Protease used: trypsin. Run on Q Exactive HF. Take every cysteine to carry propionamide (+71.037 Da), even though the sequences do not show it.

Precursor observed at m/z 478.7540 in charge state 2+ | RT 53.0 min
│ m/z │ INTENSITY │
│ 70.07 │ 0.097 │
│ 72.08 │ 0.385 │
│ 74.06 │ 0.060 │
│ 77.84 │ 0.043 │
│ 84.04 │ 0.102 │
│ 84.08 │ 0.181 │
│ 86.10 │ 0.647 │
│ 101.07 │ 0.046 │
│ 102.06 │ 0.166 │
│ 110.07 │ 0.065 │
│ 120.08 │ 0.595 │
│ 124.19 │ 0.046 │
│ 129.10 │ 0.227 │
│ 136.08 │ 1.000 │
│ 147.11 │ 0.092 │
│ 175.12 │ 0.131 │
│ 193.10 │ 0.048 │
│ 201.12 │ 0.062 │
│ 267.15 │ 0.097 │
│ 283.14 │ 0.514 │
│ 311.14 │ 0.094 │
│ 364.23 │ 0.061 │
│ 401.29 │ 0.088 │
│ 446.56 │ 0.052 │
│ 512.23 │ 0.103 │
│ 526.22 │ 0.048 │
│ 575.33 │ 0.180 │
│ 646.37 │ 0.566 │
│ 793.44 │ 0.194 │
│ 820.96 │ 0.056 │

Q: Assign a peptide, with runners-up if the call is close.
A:
1. YFACLLR, firm, 99%

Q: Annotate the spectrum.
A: imm L/I at 86.10, imm F at 120.08, imm Y at 136.08, y1+ at 175.12, a2+ at 283.14, b2+ at 311.14, y3+ at 401.29, y4+ at 575.33, y5+ at 646.37, y6+ at 793.44